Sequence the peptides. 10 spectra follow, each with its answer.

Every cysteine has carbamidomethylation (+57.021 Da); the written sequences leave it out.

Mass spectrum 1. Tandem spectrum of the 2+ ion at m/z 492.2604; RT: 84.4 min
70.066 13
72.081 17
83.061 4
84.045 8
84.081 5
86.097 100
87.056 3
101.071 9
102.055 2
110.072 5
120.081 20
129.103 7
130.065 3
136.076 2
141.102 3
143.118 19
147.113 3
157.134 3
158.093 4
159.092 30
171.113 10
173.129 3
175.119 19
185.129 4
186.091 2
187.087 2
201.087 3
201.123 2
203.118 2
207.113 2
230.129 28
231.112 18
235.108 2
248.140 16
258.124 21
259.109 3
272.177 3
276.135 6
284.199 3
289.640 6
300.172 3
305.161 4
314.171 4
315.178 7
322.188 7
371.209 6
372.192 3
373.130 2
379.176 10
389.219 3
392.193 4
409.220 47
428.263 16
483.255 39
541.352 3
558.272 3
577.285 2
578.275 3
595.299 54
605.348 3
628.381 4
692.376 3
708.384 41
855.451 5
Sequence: QFLWSFR
Confidence: 99%
Not ruled out: n/a
Chemical formula: C49H66N12O10
Mass error: +3.8 ppm
Backbone bonds with an ion: 6 of 6
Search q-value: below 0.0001
Matched peaks: Q-NH3 immonium = 84.045; L/I immonium = 86.097; a1 = 101.071; F immonium = 120.081; y1-NH3 = 158.093; W immonium = 159.092; y1 = 175.119; int. SF-CO = 207.113; int. SF = 235.108; a2 = 248.140; b2-H2O = 258.124; b2-NH3 = 259.109; int. LW-CO = 272.177; b2 = 276.135; y4-NH3²⁺ = 289.640; int. LW = 300.172; y2-NH3 = 305.161; y2 = 322.188; b3-H2O = 371.209; b3-NH3 = 372.192; b3 = 389.219; y3-NH3 = 392.193; y3 = 409.220; prec-H2O²⁺ = 483.255; b4-NH3 = 558.272; y4-H2O = 577.285; y4-NH3 = 578.275; y4 = 595.299; y5 = 708.384; y6 = 855.451

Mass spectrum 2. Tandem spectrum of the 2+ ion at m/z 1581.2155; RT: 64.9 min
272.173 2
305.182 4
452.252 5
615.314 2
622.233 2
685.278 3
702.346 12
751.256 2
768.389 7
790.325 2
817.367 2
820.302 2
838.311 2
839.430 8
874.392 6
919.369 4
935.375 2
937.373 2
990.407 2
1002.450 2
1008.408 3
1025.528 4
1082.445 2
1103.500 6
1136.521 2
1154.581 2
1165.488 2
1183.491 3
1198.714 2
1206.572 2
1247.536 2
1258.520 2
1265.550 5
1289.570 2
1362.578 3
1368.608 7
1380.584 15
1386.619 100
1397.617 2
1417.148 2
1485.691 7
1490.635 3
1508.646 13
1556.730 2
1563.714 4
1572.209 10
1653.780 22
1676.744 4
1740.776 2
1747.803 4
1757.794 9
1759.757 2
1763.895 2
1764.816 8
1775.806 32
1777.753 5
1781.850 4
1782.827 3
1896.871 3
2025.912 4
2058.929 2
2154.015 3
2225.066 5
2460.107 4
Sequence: EAEYEESVAKEDQPAVPGETQGDSYFTGK
Confidence: 99%
Not ruled out: n/a
Chemical formula: C136H201N33O54
Mass error: +5.3 ppm
Backbone bonds with an ion: 20 of 28
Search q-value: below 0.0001
Source protein: WD repeat-containing protein 3 (WDR3, Q9UNX4)
Matched peaks: y3 = 305.182; y4 = 452.252; y5 = 615.314; b5 = 622.233; y6 = 702.346; y7 = 817.367; b7-H2O = 820.302; b7 = 838.311; y8 = 874.392; b8-H2O = 919.369; b8 = 937.373; b9-H2O = 990.407; y9 = 1002.450; b9 = 1008.408; y10 = 1103.500; b10 = 1136.521; b11-H2O = 1247.536; b11 = 1265.550; y12 = 1289.570; b12-H2O = 1362.578; y13-H2O = 1368.608; b12 = 1380.584; y13 = 1386.619; y14 = 1485.691; b13-H2O = 1490.635; b13 = 1508.646; y15 = 1556.730; prec-H2O²⁺ = 1572.209; y16 = 1653.780; b15 = 1676.744; a16 = 1747.803; b16-H2O = 1757.794; y17-NH3 = 1764.816; b16 = 1775.806; y17 = 1781.850; y18 = 1896.871; y19 = 2025.912; b19 = 2058.929; y20 = 2154.015; y21 = 2225.066; b23 = 2460.107

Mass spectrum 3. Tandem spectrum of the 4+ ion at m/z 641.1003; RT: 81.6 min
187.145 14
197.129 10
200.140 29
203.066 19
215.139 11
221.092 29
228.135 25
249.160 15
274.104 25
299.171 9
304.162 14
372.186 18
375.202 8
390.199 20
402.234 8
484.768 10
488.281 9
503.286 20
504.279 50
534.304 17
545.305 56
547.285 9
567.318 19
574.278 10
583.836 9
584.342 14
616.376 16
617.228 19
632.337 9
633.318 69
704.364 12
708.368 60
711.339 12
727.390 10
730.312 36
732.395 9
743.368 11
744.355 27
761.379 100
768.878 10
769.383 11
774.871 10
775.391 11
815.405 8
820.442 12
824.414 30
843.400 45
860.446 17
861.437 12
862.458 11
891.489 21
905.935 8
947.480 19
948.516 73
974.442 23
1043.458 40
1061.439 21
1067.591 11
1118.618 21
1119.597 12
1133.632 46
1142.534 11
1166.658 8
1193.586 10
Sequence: VPSPHLSHLVVLTSGDTLYGLAER
Confidence: 90%
Not ruled out: n/a
Chemical formula: C115H185N31O35
Mass error: +2.8 ppm
Backbone bonds with an ion: 10 of 23
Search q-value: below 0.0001
Source protein: Syndetin (VPS50, Q96JG6)
Matched peaks: b2 = 197.129; y2 = 304.162; y3 = 375.202; b9²⁺ = 484.768; y4 = 488.281; b10²⁺ = 534.304; y5 = 545.305; b11²⁺ = 583.836; b11²⁺ 13C = 584.342; y6 = 708.368; b16²⁺ = 820.442; b10 = 1067.591; b11 = 1166.658

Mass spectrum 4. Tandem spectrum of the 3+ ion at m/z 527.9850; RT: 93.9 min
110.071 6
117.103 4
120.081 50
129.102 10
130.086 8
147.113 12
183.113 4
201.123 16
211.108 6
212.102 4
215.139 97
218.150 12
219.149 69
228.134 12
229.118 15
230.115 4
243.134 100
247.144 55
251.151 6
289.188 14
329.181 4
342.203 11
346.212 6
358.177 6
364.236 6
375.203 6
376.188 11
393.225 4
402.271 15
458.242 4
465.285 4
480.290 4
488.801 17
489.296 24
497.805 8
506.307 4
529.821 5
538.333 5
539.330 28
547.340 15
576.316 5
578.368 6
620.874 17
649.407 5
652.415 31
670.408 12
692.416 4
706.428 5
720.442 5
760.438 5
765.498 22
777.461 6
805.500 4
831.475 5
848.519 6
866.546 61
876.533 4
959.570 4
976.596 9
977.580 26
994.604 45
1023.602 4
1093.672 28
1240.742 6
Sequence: IEVFVQTLLHLAAK
Confidence: 99%
Not ruled out: n/a
Chemical formula: C75H124N18O19
Mass error: +2.6 ppm
Backbone bonds with an ion: 12 of 13
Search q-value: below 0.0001
Source protein: Nuclear cap-binding protein subunit 1 (NCBP1, Q09161)
Matched peaks: H immonium = 110.071; F immonium = 120.081; y1-H2O = 129.102; y1-NH3 = 130.086; y1 = 147.113; y2-NH3 = 201.123; int. EV-H2O = 211.108; int. QT-H2O = 212.102; a2 = 215.139; y2 = 218.150; int. VF-CO = 219.149; int. VQ = 228.134; int. EV = 229.118; int. QT = 230.115; b2 = 243.134; int. VF = 247.144; int. LH = 251.151; y3 = 289.188; int. VQT = 329.181; b3 = 342.203; int. VFV = 346.212; int. EVF-H2O = 358.177; int. LLH = 364.236; int. FVQ = 375.203; int. EVF = 376.188; int. HLAA = 393.225; y4 = 402.271; int. TLLH = 465.285; y9-H2O²⁺ = 488.801; y9-NH3²⁺ = 489.296; y9²⁺ = 497.805; y10-H2O²⁺ = 538.333; y5 = 539.330; y10²⁺ = 547.340; y11²⁺ = 620.874; y6 = 652.415; y12²⁺ = 670.408; y7 = 765.498; y8 = 866.546; y9-H2O = 976.596; y9-NH3 = 977.580; y9 = 994.604; y10 = 1093.672; y11 = 1240.742

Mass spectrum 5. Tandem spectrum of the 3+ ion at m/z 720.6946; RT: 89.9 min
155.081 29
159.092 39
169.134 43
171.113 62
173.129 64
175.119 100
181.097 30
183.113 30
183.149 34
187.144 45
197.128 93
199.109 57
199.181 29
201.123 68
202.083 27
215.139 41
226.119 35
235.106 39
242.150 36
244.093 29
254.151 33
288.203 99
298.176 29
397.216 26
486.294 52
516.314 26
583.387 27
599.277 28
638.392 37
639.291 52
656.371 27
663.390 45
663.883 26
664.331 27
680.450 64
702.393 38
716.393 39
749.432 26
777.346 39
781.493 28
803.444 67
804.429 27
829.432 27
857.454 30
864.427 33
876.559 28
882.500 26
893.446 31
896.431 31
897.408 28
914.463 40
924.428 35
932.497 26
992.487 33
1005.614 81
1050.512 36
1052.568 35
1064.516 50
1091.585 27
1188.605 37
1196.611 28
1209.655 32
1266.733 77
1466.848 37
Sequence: DFLGEASIMGQFDHPNIIR
Confidence: 90%
Not ruled out: n/a
Chemical formula: C96H146N26O29S
Mass error: +6.9 ppm
Backbone bonds with an ion: 6 of 18
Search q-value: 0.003
Source protein: Ephrin type-A receptor 3 (EPHA3, P29320)
Matched peaks: y1 = 175.119; a2 = 235.106; y2 = 288.203; y5-NH3²⁺ = 298.176; y11²⁺ = 664.331; y6 = 749.432; y15²⁺ = 864.427; y10 = 1196.611

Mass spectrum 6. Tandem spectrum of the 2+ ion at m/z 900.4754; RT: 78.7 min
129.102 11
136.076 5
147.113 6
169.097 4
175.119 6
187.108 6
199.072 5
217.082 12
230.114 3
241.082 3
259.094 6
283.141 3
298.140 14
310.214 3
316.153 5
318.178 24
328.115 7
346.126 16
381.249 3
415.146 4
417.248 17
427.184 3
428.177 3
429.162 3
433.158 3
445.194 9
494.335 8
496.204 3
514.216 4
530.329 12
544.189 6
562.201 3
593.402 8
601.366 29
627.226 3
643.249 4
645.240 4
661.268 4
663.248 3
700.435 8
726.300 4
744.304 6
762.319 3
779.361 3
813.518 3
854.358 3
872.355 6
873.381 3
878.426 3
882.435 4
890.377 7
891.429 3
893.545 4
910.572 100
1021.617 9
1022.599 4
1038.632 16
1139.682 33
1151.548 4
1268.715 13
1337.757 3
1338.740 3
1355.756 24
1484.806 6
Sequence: VSEESETQPLVALVGNK
Confidence: 99%
Not ruled out: n/a
Chemical formula: C77H130N20O29
Mass error: +2.8 ppm
Backbone bonds with an ion: 14 of 16
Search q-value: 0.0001
Source protein: Ras-related protein Rab-28 (RAB28, P51157)
Matched peaks: y1-H2O = 129.102; y1 = 147.113; b2-H2O = 169.097; b2 = 187.108; int. SE-H2O = 199.072; int. SE = 217.082; int. TQ = 230.114; int. EE-H2O = 241.082; int. EE = 259.094; b3-H2O = 298.140; int. PLV = 310.214; b3 = 316.153; y3 = 318.178; int. SEE-H2O = 328.115; int. SEE = 346.126; int. PLVA = 381.249; y4 = 417.248; b4-H2O = 427.184; int. SEES = 433.158; b4 = 445.194; int. PLVAL = 494.335; b5-H2O = 514.216; y5 = 530.329; int. PLVALV = 593.402; y6 = 601.366; b6 = 661.268; y7 = 700.435; b7-H2O = 744.304; b7 = 762.319; y8 = 813.518; b8-H2O = 872.355; b8 = 890.377; y9-NH3 = 893.545; y9 = 910.572; y10-NH3 = 1021.617; y10 = 1038.632; y11 = 1139.682; y12 = 1268.715; y13-H2O = 1337.757; y13-NH3 = 1338.740; y13 = 1355.756; y14 = 1484.806

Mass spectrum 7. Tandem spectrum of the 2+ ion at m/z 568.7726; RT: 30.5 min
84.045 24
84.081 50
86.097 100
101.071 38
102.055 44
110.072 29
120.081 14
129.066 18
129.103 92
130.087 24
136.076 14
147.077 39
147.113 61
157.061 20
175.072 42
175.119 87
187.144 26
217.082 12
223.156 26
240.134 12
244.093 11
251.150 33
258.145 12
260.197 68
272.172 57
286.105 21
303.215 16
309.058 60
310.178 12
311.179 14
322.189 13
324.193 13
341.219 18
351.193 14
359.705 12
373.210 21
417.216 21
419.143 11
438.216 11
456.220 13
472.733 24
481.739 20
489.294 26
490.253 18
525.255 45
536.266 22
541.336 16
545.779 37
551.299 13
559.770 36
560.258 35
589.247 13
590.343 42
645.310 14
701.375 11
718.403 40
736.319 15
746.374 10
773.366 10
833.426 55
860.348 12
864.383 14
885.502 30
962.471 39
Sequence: SSEDQTWKR
Confidence: 99%
Not ruled out: n/a
Chemical formula: C47H73N15O18
Mass error: +4.3 ppm
Backbone bonds with an ion: 8 of 8
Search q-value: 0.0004
Source protein: Zinc finger CCCH domain-containing protein 7B (ZC3H7B, Q9UGR2)
Matched peaks: E-H2O immonium = 84.045; K-NH3 immonium = 84.081; Q immonium = 101.071; E immonium = 102.055; a2 = 147.077; b2-H2O = 157.061; b2 = 175.072; y1 = 175.119; b3-H2O = 286.105; y2 = 303.215; y5-NH3²⁺ = 351.193; y5²⁺ = 359.705; y6²⁺ = 417.216; b4 = 419.143; y7-H2O²⁺ = 472.733; y7²⁺ = 481.739; y3 = 489.294; y8²⁺ = 525.255; prec-H2O²⁺ = 559.770; prec-NH3²⁺ = 560.258; y4 = 590.343; y5-NH3 = 701.375; y5 = 718.403; y6 = 833.426; y7 = 962.471

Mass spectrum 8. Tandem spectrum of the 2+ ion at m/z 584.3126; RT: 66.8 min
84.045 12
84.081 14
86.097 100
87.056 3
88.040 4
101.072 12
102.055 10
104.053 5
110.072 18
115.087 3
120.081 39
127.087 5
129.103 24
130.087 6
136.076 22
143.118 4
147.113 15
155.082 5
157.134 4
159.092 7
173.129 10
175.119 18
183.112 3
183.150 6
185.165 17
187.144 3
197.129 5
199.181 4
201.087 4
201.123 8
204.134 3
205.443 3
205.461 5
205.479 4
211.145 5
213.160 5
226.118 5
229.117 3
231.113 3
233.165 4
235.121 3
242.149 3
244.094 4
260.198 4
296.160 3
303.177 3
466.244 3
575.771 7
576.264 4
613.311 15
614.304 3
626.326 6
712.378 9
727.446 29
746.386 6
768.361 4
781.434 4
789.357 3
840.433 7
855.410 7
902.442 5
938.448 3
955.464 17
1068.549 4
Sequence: VLDQVFYQR
Confidence: 99%
Not ruled out: n/a
Chemical formula: C54H82N14O15
Mass error: +1.9 ppm
Backbone bonds with an ion: 8 of 8
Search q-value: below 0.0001
Source protein: Rho guanine nucleotide exchange factor 12 (ARHGEF12, Q9NZN5)
Matched peaks: Q-NH3 immonium = 84.045; L/I immonium = 86.097; D immonium = 88.040; Q immonium = 101.072; F immonium = 120.081; Y immonium = 136.076; y1 = 175.119; a2 = 185.165; int. LD-CO = 201.123; b2 = 213.160; int. LD = 229.117; int. DQ = 244.094; y2 = 303.177; y3 = 466.244; y4 = 613.311; y5 = 712.378; y6 = 840.433; y7 = 955.464; y8 = 1068.549

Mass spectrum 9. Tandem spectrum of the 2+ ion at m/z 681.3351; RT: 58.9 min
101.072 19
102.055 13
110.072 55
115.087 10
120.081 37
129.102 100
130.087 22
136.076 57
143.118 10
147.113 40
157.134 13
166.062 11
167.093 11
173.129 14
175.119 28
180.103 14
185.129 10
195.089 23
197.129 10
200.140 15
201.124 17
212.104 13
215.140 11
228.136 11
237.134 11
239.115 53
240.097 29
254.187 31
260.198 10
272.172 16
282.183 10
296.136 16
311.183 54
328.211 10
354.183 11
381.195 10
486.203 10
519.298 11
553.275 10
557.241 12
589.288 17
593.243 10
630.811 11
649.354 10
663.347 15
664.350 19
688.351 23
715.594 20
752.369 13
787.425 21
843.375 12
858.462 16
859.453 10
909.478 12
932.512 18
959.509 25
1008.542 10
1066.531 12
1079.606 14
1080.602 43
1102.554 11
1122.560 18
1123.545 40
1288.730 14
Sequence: THGPSTFDLQMK
Confidence: 90%
Not ruled out: n/a
Chemical formula: C59H92N16O19S
Mass error: +8.2 ppm
Backbone bonds with an ion: 5 of 11
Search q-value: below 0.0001
Source protein: Zinc finger CCCH domain-containing protein 7B (ZC3H7B, Q9UGR2)
Matched peaks: Q immonium = 101.072; H immonium = 110.072; F immonium = 120.081; y1-H2O = 129.102; y1-NH3 = 130.087; y1 = 147.113; b2 = 239.115; b3 = 296.136; y4 = 519.298; y10-H2O²⁺ = 553.275; y11²⁺ = 630.811; b8 = 843.375; y9 = 1066.531; y10 = 1123.545

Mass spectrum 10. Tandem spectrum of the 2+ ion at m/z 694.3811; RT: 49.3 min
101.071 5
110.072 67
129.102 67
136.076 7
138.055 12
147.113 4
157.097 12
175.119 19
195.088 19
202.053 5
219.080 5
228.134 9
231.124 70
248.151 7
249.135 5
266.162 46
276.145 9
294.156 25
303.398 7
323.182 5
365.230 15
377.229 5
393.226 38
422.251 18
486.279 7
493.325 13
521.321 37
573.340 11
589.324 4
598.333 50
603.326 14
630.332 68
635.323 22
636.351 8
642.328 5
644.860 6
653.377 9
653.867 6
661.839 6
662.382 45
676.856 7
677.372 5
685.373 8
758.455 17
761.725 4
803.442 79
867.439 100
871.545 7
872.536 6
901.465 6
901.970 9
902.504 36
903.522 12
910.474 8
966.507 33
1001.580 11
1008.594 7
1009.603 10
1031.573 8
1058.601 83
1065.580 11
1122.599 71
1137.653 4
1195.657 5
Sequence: KHGVVPLATYM(+15.99)R
Confidence: 99%
Not ruled out: n/a
Chemical formula: C62H102N18O16S
Mass error: +2.5 ppm
Backbone bonds with an ion: 6 of 11
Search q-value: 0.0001
Source protein: Large ribosomal subunit protein eL21 (RPL21, P46778)
Matched peaks: H immonium = 110.072; Y immonium = 136.076; y1 = 175.119; b2-H2O = 248.151; b2-NH3 = 249.135; b2 = 266.162; int. HGV = 294.156; b3 = 323.182; int. HGVV = 393.226; b4 = 422.251; a5 = 493.325; b5 = 521.321; y11-CH4SO²⁺ = 598.333; y11²⁺ = 630.332; prec-CH4SO²⁺ = 662.382; prec-H2O²⁺ = 685.373; y7-CH4SO = 803.442; y7 = 867.439; y8 = 966.507; y9-CH4SO = 1001.580; y10-CH4SO = 1058.601; y9 = 1065.580; y10 = 1122.599; y11-CH4SO = 1195.657

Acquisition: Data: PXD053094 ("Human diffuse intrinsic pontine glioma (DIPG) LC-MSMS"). Sampled organism(s): Homo sapiens. Recorded for this sample: material: anti-Flag immunoprecipitate from whole-cell lysate; extract: Flag affinity pull-down, SDS-PAGE gel bands. The sample was digested using trypsin. Fragmentation was carried out by HCD, with Q Exactive HF as the instrument.